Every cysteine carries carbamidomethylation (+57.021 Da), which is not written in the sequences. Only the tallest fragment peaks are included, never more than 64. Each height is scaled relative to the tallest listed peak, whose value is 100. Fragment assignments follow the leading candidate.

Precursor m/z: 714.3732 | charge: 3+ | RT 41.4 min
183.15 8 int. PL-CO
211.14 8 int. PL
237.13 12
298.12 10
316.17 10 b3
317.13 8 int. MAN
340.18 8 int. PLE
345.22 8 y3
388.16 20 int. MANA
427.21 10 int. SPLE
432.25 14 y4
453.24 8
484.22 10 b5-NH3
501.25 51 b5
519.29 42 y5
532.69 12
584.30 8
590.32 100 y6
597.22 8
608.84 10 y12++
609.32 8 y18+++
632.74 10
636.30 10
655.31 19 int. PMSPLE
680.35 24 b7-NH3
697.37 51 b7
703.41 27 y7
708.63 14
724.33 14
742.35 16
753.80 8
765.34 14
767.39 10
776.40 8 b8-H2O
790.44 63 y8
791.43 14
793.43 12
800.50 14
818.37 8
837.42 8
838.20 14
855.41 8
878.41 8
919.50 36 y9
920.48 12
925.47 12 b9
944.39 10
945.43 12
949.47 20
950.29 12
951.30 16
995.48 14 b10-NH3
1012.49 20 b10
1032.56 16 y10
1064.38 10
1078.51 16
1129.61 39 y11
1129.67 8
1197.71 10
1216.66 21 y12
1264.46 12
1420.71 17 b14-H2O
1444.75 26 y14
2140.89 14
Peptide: IMANAPVPMSPLESLASSAVR
Probability correct: 0.99
Modified residues: none; Precursor error: -2.0 ppm; Matched intensity: 64%; Backbone bonds with an ion: 13 of 20; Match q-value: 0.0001

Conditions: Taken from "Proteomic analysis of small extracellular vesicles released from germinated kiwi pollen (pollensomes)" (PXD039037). Taxonomy: Actinidia chinensis. Sample details: material: extracellular vesicles from pollen; treatment: germinated pollen; medium: germination medium (10% sucrose, boric acid, calcium nitrate). Peptides were generated by digestion with trypsin. The measurements were made on TripleTOF 6600.